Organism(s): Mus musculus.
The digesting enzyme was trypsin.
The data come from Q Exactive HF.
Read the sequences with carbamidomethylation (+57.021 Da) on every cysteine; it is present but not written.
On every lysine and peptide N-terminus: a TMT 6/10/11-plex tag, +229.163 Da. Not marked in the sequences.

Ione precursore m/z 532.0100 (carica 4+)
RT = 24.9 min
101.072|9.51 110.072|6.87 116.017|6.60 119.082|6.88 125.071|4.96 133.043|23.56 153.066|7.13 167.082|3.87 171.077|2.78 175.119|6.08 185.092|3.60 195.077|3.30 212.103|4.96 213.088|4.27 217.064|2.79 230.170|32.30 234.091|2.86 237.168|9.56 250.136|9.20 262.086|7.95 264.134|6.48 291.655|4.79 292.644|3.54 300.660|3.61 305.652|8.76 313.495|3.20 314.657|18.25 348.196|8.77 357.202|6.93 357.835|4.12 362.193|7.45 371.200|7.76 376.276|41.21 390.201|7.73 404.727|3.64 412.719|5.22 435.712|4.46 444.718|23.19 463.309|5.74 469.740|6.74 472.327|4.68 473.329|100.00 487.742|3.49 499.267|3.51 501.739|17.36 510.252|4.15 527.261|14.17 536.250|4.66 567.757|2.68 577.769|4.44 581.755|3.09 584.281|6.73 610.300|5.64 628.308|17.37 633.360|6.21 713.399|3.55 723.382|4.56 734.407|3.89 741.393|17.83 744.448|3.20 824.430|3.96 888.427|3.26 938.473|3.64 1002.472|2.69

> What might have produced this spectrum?
CHTIM[Oxidation]NCTQTCPK [confident]

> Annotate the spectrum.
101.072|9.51 [imm(Q)] 110.072|6.87 [imm(H)] 116.017|6.60 [n/a] 119.082|6.88 [n/a] 125.071|4.96 [n/a] 133.043|23.56 [imm(C(cam))] 153.066|7.13 [n/a] 167.082|3.87 [n/a] 171.077|2.78 [n/a] 175.119|6.08 [n/a] 185.092|3.60 [n/a] 195.077|3.30 [n/a] 212.103|4.96 [n/a] 213.088|4.27 [n/a] 217.064|2.79 [n/a] 230.170|32.30 [tag ion] 234.091|2.86 [int. M[Oxidation]N-CO] 237.168|9.56 [y2++] 250.136|9.20 [n/a] 262.086|7.95 [int. M[Oxidation]N] 264.134|6.48 [b2++] 291.655|4.79 [n/a] 292.644|3.54 [n/a] 300.660|3.61 [n/a] 305.652|8.76 [b3-H2O++] 313.495|3.20 [n/a] 314.657|18.25 [b3++] 348.196|8.77 [n/a] 357.202|6.93 [n/a] 357.835|4.12 [n/a] 362.193|7.45 [b4-H2O++] 371.200|7.76 [b4++] 376.276|41.21 [y1+] 390.201|7.73 [b1+] 404.727|3.64 [n/a] 412.719|5.22 [n/a] 435.712|4.46 [b5-H2O++] 444.718|23.19 [b5++] 463.309|5.74 [n/a] 469.740|6.74 [n/a] 472.327|4.68 [n/a] 473.329|100.00 [y2+] 487.742|3.49 [n/a] 499.267|3.51 [a2+] 501.739|17.36 [b6++] 510.252|4.15 [n/a] 527.261|14.17 [b2+] 536.250|4.66 [n/a] 567.757|2.68 [n/a] 577.769|4.44 [n/a] 581.755|3.09 [b7++] 584.281|6.73 [n/a] 610.300|5.64 [b3-H2O+] 628.308|17.37 [b3+] 633.360|6.21 [y3+] 713.399|3.55 [a4+] 723.382|4.56 [b4-H2O+] 734.407|3.89 [y4+] 741.393|17.83 [b4+] 744.448|3.20 [n/a] 824.430|3.96 [b5-CH4SO+] 888.427|3.26 [b5+] 938.473|3.64 [b6-CH4SO+] 1002.472|2.69 [b6+]

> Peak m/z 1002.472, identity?
Ion: b6+. m/z: 1002.472. Corresponds to the first 6 residues (CHTIMN), charge 1+.

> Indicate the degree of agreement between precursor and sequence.
The mass error is +5.6 ppm, as the calculated m/z is 532.0070.